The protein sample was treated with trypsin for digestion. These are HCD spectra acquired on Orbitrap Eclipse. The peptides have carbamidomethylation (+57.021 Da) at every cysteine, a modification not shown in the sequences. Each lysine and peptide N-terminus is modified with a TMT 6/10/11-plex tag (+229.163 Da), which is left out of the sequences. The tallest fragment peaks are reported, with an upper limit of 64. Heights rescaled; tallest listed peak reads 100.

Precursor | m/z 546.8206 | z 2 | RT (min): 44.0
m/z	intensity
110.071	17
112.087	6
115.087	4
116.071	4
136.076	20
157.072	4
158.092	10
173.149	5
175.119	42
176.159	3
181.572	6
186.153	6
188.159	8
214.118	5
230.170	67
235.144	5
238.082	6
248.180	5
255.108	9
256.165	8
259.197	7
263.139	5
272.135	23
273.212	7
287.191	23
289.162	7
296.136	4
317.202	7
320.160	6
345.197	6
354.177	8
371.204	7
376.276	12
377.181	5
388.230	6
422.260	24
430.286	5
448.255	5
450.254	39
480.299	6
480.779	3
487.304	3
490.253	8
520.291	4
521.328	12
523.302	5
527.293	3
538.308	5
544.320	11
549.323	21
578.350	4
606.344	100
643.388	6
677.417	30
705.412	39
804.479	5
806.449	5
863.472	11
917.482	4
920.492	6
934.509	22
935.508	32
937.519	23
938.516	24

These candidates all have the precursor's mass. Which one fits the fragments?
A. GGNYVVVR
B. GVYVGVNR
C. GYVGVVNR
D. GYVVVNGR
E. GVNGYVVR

C, GYVGVVNR. Totals of matched b and y ions: 3 for A, 9 for B, 12 for C, 7 for D and 3 for E.

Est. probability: 99%
Matched peaks: b4+ 606.34, cleaved tag 230.17, y1+ 175.12, b5+ 705.41, b2+ 450.25, a5+ 677.42, a2+ 422.26, b1+ 287.19, y2-NH3+ 272.14, b3+ 549.32, imm. Y 136.08, a3+ 521.33, y5+ 544.32, y1-NH3+ 158.09, int(VGV) 256.17, y2+ 289.16, a1+ 259.20, y3-NH3+ 371.20, y6+ 643.39, int(YVG) 320.16, y3+ 388.23, imm. R-NH3 112.09, b6+ 804.48, int(YV-CO) 235.14, y7+ 806.45, int(YV) 263.14, p-NH3++ 538.31, int(VN) 214.12, a4+ 578.35, y5-NH3+ 527.29